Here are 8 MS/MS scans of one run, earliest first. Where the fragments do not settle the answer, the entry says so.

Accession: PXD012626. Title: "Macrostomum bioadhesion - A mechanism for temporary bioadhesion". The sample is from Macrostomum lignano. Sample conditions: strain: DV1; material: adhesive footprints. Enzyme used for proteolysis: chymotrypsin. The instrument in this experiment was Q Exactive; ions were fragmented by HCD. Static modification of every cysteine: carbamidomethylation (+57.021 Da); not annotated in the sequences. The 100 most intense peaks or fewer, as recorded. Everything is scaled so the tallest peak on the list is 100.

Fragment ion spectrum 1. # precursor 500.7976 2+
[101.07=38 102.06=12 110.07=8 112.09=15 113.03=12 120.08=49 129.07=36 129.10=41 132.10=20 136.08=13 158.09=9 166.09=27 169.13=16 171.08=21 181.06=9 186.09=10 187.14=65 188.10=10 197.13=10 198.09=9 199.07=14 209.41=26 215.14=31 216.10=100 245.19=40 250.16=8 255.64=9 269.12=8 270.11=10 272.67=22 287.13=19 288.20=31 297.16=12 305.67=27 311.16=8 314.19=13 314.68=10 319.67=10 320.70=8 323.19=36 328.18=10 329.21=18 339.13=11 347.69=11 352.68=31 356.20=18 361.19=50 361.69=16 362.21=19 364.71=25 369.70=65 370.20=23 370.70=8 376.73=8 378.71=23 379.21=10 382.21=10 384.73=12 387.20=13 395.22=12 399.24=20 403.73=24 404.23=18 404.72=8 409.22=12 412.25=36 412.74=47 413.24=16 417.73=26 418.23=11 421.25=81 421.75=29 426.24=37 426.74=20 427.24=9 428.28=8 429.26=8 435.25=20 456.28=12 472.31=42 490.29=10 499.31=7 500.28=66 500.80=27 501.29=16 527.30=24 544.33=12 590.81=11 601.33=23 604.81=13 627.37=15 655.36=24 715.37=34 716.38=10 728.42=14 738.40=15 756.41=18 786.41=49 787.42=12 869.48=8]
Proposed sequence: RKNQQTLL
Estimated confidence: 90%
Mass error: -1.9 ppm
Share of listed intensity explained: 25%
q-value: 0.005
Observed mass: 999.581 Da
Labelled peaks: {"369.70": "b6-H2O(2+)", "245.19": "y2", "101.07": "immonium Q", "426.24": "b7-H2O(2+)", "500.80": "precursor(2+)", "655.36": "b5", "527.30": "b4", "378.71": "b6(2+)", "370.20": "b6-NH3(2+)", "435.25": "b7(2+)", "132.10": "y1", "426.74": "b7-NH3(2+)", "399.24": "b3", "756.41": "b6", "738.40": "b6-H2O", "112.09": "immonium R-NH3", "627.37": "a5", "728.42": "a6", "456.28": "y4-H2O", "379.21": "b6(2+) isotope", "319.67": "b5-NH3(2+)", "328.18": "b5(2+)", "255.64": "b4-NH3(2+)", "427.24": "b7-NH3(2+) isotope", "370.70": "b6-NH3(2+) isotope", "499.31": "a4"}

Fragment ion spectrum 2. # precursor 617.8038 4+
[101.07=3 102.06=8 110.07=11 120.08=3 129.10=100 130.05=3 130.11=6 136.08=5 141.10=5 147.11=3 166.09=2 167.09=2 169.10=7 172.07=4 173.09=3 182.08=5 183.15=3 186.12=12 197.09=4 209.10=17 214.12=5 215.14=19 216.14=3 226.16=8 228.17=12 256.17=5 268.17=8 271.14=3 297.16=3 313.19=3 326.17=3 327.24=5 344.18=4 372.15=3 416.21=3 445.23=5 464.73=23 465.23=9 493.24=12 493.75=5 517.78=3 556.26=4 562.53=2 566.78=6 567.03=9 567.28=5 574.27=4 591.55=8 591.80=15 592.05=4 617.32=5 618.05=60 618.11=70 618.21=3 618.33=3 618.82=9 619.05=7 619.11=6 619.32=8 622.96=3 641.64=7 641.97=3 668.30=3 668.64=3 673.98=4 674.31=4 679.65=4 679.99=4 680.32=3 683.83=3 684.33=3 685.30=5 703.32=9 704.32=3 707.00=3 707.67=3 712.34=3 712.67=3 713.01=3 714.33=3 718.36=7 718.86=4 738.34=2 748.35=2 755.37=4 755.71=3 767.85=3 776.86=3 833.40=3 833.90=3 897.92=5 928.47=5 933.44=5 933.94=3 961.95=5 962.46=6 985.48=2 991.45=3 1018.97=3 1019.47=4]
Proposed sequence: no peptide assigned
Observed mass: 2467.186 Da

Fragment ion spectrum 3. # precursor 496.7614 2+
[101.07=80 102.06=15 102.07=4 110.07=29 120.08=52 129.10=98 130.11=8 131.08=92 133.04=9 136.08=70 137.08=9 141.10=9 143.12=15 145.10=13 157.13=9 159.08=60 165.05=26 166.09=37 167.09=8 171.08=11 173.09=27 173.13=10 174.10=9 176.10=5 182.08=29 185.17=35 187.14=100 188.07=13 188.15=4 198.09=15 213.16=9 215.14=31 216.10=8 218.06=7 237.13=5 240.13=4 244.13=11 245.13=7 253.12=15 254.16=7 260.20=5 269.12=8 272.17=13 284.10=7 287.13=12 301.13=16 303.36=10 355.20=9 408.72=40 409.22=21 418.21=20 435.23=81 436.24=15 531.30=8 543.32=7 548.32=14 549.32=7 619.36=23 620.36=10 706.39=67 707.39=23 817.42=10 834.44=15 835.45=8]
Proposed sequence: SAQSAIPRY
Estimated confidence: 99%
Mass error: -0.4 ppm
Share of listed intensity explained: 52%
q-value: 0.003
Observed mass: 991.508 Da
Labelled peaks: {"131.08": "a2", "435.23": "y3", "101.07": "immonium Q", "136.08": "immonium Y", "706.39": "y6", "159.08": "b2", "408.72": "y7-H2O(2+)", "182.08": "y1", "619.36": "y5", "707.39": "y6 isotope", "409.22": "y7-H2O(2+) isotope", "418.21": "y3-NH3", "198.09": "int(QS-H2O)", "834.44": "y7", "436.24": "y3 isotope", "548.32": "y4", "287.13": "b3", "817.42": "y7-NH3", "620.36": "y5 isotope", "137.08": "immonium Y isotope", "531.30": "y4-NH3", "216.10": "int(QS)", "835.45": "y7 isotope", "269.12": "b3-H2O", "549.32": "y4 isotope", "254.16": "int(PR)", "102.07": "immonium Q isotope"}

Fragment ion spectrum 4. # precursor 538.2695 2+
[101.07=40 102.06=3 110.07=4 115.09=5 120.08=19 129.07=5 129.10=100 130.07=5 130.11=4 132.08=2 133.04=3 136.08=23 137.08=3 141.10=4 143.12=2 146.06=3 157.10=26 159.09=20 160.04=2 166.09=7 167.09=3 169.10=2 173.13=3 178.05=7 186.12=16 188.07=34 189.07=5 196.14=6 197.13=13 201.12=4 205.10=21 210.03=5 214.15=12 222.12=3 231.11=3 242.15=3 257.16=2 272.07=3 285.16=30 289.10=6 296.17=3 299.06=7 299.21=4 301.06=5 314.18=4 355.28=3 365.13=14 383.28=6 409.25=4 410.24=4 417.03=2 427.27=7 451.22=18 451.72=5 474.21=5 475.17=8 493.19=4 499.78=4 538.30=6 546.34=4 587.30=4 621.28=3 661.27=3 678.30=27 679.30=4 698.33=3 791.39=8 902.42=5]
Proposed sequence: GVQIGKQCW
Estimated confidence: 99%
Mass error: -3.3 ppm
Share of listed intensity explained: 59%
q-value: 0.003
Observed mass: 1074.524 Da
Labelled peaks: {"129.10": "a2", "101.07": "immonium Q", "285.16": "b3", "678.30": "y5", "157.10": "b2", "205.10": "y1", "159.09": "immonium W", "186.12": "int(GK)", "365.13": "y2", "214.15": "int(QI-CO)", "475.17": "y3-H2O", "791.39": "y6", "427.27": "int(QIGK)", "289.10": "int(QC)", "474.21": "int(GKQC)", "902.42": "y7-NH3", "493.19": "y3", "299.21": "int(IGK)", "130.11": "a2 isotope", "679.30": "y5 isotope", "314.18": "int(GKQ)", "621.28": "y4", "242.15": "int(QI)", "133.04": "immonium C(cam)", "661.27": "y5-NH3", "257.16": "a3"}

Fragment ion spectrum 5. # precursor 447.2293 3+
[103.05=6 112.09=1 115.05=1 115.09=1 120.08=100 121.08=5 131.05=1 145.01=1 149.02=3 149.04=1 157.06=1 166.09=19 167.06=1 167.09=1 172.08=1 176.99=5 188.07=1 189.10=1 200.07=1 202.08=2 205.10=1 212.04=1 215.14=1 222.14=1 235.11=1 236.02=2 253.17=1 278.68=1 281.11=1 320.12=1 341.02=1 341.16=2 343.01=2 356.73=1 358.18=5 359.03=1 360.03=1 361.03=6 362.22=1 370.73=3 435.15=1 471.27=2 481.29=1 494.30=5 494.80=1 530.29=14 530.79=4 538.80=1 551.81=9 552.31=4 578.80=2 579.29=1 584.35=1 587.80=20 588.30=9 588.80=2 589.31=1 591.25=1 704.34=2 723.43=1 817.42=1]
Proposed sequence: SNRIIRFGDDF
Estimated confidence: 98%
Mass error: -1.5 ppm
Share of listed intensity explained: 74%
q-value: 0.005
Observed mass: 1338.666 Da
Labelled peaks: {"120.08": "immonium F", "587.80": "b10(2+)", "166.09": "y1", "530.29": "b9(2+)", "588.30": "b10(2+) isotope", "121.08": "immonium F isotope", "358.18": "b3", "530.79": "b9(2+) isotope", "370.73": "b6(2+)", "202.08": "b2", "341.16": "b3-NH3", "578.80": "b10-H2O(2+)", "588.80": "b10(2+) 2nd isotope", "471.27": "b4", "112.09": "immonium R-NH3", "281.11": "y2", "579.29": "b10-H2O(2+) isotope", "584.35": "b5", "723.43": "b6-NH3", "205.10": "int(FG)", "589.31": "b10(2+) 3rd isotope", "320.12": "int(FGD)", "167.09": "y1 isotope", "362.22": "b6-NH3(2+)", "435.15": "y4-H2O"}

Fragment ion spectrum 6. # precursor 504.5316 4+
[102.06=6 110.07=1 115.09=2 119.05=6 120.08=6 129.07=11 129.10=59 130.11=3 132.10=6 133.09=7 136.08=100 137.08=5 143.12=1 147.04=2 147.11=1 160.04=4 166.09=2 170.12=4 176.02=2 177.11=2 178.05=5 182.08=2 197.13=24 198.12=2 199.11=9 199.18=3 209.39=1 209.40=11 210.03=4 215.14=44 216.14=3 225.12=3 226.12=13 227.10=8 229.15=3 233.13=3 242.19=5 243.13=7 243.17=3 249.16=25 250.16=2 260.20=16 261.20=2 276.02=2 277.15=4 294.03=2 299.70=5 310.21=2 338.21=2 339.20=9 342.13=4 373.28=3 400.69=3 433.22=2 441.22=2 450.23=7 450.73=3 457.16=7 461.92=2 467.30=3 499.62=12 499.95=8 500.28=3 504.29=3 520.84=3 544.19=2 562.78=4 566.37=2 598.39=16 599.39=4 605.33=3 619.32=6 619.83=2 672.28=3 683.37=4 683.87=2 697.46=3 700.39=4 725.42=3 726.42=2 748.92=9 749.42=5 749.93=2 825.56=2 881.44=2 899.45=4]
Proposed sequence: EIIYPEDDSKKVPQIKL
Estimated confidence: 99%
Mass error: -0.7 ppm
Share of listed intensity explained: 65%
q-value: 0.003
Observed mass: 2014.097 Da
Labelled peaks: {"136.08": "immonium Y", "215.14": "a2", "249.16": "int(IY-CO)", "197.13": "int(VP)", "598.39": "y5", "260.20": "y2", "226.12": "int(PQ)", "499.62": "y13(3+)", "748.92": "y13(2+)", "199.11": "int(PE-CO)", "339.20": "int(PQI)", "227.10": "int(PE)", "499.95": "y13(3+) isotope", "457.16": "int(PEDD)", "243.13": "b2", "102.06": "a1", "132.10": "y1", "137.08": "immonium Y isotope", "242.19": "y2-H2O", "749.42": "y13(2+) isotope", "299.70": "y5(2+)", "599.39": "y5 isotope", "342.13": "int(PED)", "277.15": "int(IY)", "700.39": "y12(2+)", "243.17": "y2-NH3", "520.84": "y9(2+)", "373.28": "y3", "672.28": "int(PEDDSK)", "225.12": "b2-H2O", "697.46": "y6", "216.14": "a2 isotope", "500.28": "y13(3+) 2nd isotope", "467.30": "int(PQIK)", "544.19": "int(PEDDS)", "250.16": "int(IY-CO) isotope", "338.21": "b3-H2O", "825.56": "y7", "261.20": "y2 isotope", "198.12": "int(PQ-CO)", "749.93": "y13(2+) 2nd isotope"}

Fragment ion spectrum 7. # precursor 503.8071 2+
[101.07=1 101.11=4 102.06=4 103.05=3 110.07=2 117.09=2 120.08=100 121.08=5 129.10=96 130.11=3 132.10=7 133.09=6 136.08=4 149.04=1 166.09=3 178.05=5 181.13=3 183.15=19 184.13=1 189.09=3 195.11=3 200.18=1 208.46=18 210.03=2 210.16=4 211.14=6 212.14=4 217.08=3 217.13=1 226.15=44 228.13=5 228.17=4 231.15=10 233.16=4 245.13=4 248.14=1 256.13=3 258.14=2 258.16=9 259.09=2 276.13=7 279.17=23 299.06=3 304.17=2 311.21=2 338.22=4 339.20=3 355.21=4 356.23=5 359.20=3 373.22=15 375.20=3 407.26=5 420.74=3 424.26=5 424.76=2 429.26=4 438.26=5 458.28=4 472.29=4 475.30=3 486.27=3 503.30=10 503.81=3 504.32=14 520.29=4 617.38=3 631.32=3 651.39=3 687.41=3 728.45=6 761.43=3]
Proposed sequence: KVQFPKFL
Estimated confidence: 85%
Mass error: -1.5 ppm
Share of listed intensity explained: 38%
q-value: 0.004
Observed mass: 1005.600 Da
Labelled peaks: {"120.08": "immonium F", "279.17": "y2", "373.22": "int(FPK)", "132.10": "y1", "728.45": "b6", "211.14": "b2-NH3", "121.08": "immonium F isotope", "356.23": "b3", "438.26": "b7(2+)", "407.26": "y3", "101.11": "a1", "228.17": "b2", "338.22": "b3-H2O", "210.16": "b2-H2O", "520.29": "int(FPKF)", "429.26": "b7-H2O(2+)", "375.20": "int(VQF)", "651.39": "y5", "503.81": "precursor(2+)", "486.27": "b4-NH3", "339.20": "b3-NH3", "101.07": "immonium Q", "200.18": "a2"}

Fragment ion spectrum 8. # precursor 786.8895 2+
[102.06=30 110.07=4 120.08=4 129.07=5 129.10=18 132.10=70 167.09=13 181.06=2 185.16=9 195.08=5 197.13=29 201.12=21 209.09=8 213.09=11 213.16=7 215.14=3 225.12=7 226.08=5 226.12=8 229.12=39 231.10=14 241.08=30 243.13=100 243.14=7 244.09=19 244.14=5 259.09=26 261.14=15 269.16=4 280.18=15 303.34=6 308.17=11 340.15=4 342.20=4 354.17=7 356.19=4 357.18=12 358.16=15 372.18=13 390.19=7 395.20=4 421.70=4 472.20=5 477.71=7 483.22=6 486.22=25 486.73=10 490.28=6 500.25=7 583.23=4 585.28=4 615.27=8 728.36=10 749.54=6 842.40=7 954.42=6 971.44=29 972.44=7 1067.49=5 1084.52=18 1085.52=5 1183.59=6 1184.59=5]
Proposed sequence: NKEQDLNEIVEEL
Estimated confidence: 99%
Mass error: -2.2 ppm
Share of listed intensity explained: 76%
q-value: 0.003
Observed mass: 1571.764 Da
Labelled peaks: {"243.13": "y2-H2O", "132.10": "y1", "229.12": "int(DL)", "241.08": "int(EE-H2O)", "102.06": "immonium E", "971.44": "b8", "259.09": "int(EE)", "486.22": "b8(2+)", "201.12": "int(DL-CO)", "244.09": "int(QD)", "1084.52": "b9", "358.16": "int(VEE)", "261.14": "y2", "231.10": "int(EE-CO)", "372.18": "y3-H2O", "357.18": "int(QDL)", "728.36": "b6", "486.73": "b8(2+) isotope", "185.16": "int(IV-CO)", "615.27": "b5", "226.12": "b2-NH3", "213.16": "int(IV)", "842.40": "b7", "500.25": "b4", "390.19": "y3", "243.14": "b2", "477.71": "b8-NH3(2+)", "954.42": "b8-NH3", "483.22": "b4-NH3", "1183.59": "b10", "1067.49": "b9-NH3", "1085.52": "b9 isotope", "244.14": "y2-H2O isotope", "1184.59": "b10 isotope", "472.20": "int(DLNE)", "342.20": "int(EIV)", "340.15": "int(VEE-H2O)", "421.70": "b7(2+)"}